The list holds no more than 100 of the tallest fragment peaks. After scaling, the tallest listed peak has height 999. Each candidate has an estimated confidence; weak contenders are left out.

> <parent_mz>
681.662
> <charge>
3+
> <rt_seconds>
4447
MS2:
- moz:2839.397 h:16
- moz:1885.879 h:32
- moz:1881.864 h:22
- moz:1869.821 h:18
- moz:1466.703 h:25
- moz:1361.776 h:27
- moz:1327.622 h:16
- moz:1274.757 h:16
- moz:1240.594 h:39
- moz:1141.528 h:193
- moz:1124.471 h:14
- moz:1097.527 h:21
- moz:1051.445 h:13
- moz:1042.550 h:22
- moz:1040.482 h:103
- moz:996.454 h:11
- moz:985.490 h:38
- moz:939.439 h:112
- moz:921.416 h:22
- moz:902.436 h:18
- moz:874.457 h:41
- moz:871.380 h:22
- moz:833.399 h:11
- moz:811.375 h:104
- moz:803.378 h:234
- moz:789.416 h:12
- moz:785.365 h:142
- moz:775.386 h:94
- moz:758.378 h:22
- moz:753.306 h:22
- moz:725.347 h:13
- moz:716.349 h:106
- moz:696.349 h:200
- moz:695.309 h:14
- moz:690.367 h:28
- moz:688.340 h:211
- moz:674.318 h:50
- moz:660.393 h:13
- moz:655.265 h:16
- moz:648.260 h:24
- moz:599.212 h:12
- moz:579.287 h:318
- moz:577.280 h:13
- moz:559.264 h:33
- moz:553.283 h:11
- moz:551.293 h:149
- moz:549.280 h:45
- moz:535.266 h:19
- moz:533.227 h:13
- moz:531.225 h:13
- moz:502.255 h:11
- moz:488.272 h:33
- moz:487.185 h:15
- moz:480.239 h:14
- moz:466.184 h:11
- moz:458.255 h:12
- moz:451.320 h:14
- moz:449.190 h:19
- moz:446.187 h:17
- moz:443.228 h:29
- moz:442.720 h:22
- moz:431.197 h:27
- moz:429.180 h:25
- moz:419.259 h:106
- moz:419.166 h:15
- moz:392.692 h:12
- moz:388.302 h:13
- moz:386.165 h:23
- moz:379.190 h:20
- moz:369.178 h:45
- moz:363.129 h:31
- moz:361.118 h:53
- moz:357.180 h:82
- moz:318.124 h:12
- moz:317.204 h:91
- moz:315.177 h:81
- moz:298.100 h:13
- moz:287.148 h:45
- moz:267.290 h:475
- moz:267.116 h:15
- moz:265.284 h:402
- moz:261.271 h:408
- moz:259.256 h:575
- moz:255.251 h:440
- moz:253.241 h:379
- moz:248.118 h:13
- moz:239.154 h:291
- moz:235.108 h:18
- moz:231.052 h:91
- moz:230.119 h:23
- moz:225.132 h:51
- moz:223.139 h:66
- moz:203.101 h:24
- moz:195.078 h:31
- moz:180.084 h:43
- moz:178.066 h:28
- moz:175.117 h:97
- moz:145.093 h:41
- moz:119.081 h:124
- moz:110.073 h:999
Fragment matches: 175.117: y1, 549.280: y4, 696.349: y5, 811.375: y6, 939.439: y7, 1040.482: y8, 1141.528: y9, 1240.594: y10, 1327.622: y11, 419.259: b1, 579.287: b2, 716.349: b3, 803.378: b4, 902.436: b5, 502.255: b6^2, 674.318: b9^2, 318.124: y2-NH3, 419.166: y3-NH3, 921.416: y7-H2O, 785.365: b4-H2O, 442.720: b5-H2O^2, 985.490: b6-H2O, 551.293: a2, 775.386: a4, 874.457: a5, 203.101: internal TT, 446.187: internal TTQD, 110.073: Imm-H
Suggested sequence: (tmtpro)-NC(cam)HSVTTQDFLTC(cam)R
P(correct): 99%
Alternatives: none
Molecular formula: C78[13C]7H136N24[15N]2O28S2 | Theoretical neutral mass: 2041.9634 Da | Precursor neutral mass: 2041.964 Da | Residues whose order the peaks leave open: L11-C13

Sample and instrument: The sample originates from Cricetulus griseus. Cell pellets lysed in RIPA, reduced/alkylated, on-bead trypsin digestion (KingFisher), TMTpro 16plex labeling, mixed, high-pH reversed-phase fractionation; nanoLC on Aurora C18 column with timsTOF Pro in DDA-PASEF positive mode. Sample conditions: run type: fraction series; strain: CHO-K1 GS; material: cells; extract: tryptic peptides, high pH reversed-phase fraction; fraction: fraction 3. Proteolytic enzyme: trypsin. Instrument = timsTOF Pro.